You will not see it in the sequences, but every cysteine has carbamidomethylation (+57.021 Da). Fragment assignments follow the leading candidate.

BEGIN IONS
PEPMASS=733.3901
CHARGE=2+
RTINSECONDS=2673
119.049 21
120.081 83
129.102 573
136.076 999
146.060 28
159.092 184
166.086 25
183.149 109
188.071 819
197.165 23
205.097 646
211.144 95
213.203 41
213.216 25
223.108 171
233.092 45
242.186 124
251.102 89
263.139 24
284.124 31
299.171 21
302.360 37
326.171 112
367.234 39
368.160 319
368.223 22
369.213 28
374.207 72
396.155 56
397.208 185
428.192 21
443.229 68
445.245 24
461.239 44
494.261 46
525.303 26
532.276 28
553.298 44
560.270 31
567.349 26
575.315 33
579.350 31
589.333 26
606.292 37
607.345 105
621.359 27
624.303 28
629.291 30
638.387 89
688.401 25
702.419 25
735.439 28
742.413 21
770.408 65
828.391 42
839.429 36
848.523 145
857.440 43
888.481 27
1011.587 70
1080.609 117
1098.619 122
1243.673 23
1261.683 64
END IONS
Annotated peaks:
- y1 +W, 205.10
- y2 +Y, 368.16
- y6, 828.39
- b2 +LK, 242.19
- b5 +PID, 567.35
- b6 +A, 638.39
- b7 +P, 735.44
- b7(2+), 368.22
- b8 +I, 848.52
- b9 +Y, 1011.59
- b10 +S, 1098.62
- b11 +Y, 1261.68
- b6-NH3, 621.36
- b10-H2O, 1080.61
- b11-H2O, 1243.67
- int PI-CO, 183.15
- int PI, 211.14
- int YS-CO, 223.11
- int YS-H2O, 233.09
- int YS, 251.10
- int DAP, 284.12
- int PID, 326.17
- int PIY, 374.21
- int PIDA, 397.21
- int APIY, 445.25
- int PIYS, 461.24
- int PIDAP, 494.26
- int PIDAPI, 607.35
- int PIYSY, 624.30
- imm Y, 136.08
- imm W, 159.09
Potential peptides:
1. LKPIDAPIYSYW - 0.99
Elemental formula: C73H104N14O18; Precursor error: +0.2 ppm; Intensity explained: 63%; Backbone bonds with an ion: 8 of 11; Peptide ends: one end was not made by the enzyme; Residues the ladder does not order: L1-K2, P3-D5

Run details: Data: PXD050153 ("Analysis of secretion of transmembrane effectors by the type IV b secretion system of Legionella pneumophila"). This one is from Legionella pneumophila. Enzyme used for proteolysis: trypsin. Fragment spectra were generated by HCD and measured on Q Exactive.